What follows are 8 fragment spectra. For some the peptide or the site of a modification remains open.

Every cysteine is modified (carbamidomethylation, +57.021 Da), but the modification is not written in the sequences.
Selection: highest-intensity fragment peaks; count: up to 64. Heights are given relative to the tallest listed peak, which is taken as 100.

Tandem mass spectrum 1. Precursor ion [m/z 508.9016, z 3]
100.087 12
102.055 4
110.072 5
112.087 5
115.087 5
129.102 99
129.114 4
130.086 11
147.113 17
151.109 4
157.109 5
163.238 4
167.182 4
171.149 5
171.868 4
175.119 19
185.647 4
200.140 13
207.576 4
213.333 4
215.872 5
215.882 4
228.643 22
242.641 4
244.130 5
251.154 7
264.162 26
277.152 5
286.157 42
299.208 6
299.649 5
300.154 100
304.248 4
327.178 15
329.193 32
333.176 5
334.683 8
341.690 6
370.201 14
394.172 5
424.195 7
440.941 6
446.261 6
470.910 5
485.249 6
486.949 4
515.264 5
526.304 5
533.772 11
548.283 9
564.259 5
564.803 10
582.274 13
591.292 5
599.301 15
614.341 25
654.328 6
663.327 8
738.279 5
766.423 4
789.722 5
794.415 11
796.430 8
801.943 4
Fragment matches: no ion series assigned
Top candidate: unknown

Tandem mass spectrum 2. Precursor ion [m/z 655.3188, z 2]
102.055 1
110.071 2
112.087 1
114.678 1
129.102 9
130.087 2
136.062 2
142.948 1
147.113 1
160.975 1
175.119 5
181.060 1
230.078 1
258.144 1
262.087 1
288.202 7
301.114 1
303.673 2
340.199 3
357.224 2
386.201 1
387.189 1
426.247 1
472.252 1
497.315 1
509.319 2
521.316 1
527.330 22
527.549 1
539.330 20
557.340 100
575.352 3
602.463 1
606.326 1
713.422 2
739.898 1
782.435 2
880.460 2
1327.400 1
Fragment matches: no ion series assigned
Top candidate: no reliable match

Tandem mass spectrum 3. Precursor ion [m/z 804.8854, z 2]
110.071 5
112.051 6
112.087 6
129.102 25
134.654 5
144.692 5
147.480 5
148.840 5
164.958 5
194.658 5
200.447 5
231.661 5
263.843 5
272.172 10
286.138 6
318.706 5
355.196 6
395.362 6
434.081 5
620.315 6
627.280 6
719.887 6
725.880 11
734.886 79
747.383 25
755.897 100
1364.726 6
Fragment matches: no ion series assigned
Top candidate: no peptide assigned

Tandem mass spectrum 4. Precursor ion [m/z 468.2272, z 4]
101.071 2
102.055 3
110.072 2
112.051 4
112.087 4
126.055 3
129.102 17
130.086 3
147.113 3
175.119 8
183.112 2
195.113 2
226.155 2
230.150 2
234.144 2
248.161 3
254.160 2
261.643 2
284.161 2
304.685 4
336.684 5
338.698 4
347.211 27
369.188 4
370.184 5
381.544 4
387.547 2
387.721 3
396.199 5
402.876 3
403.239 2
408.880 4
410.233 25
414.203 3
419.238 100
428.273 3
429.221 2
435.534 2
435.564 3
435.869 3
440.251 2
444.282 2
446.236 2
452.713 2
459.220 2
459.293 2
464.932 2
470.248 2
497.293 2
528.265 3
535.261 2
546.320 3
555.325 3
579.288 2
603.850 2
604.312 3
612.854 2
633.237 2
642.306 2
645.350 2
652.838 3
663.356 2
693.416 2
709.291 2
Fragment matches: no ion series assigned
Top candidate: not identified

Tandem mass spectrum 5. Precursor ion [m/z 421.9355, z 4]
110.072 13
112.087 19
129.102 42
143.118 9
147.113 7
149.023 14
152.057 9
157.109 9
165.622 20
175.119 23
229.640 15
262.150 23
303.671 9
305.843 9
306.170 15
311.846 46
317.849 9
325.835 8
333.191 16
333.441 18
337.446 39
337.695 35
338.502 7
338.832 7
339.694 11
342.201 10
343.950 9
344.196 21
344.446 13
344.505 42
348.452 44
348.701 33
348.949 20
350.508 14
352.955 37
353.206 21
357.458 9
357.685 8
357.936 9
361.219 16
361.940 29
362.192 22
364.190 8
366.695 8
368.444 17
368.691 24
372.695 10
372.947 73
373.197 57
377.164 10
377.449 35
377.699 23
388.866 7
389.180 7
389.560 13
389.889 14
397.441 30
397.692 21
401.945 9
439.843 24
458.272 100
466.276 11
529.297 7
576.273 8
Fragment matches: no ion series assigned
Top candidate: unidentified

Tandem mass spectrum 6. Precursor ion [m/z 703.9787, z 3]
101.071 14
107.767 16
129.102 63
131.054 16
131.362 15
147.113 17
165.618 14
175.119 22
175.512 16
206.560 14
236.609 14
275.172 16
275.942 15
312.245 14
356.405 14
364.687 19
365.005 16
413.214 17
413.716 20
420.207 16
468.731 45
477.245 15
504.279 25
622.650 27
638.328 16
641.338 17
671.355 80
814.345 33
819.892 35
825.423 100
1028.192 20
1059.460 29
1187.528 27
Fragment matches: no ion series assigned
Top candidate: unassigned

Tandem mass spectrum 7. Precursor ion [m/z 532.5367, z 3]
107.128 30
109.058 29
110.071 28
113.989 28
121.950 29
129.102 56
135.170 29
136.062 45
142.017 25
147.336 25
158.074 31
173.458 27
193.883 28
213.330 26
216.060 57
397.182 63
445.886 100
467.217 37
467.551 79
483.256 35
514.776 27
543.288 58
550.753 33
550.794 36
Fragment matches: no ion series assigned
Top candidate: no reliable match

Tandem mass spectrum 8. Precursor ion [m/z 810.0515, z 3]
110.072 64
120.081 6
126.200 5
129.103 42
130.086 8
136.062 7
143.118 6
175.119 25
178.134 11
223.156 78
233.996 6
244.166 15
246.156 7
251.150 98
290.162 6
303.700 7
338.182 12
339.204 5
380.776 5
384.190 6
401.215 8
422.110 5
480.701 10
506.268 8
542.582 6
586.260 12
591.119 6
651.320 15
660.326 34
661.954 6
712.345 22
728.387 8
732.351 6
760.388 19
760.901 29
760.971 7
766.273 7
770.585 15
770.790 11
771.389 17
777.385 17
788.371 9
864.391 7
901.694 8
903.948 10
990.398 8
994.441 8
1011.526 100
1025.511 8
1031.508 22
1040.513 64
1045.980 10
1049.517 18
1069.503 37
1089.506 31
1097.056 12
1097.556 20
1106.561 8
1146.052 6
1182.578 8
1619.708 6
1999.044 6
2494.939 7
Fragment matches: no ion series assigned
Top candidate: unidentified

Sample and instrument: The sample is from Homo sapiens. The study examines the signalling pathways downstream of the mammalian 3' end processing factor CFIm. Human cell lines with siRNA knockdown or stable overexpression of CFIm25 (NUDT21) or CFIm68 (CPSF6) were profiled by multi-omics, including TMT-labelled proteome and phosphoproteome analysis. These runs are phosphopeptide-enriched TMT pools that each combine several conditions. Data acquired on Q Exactive HF.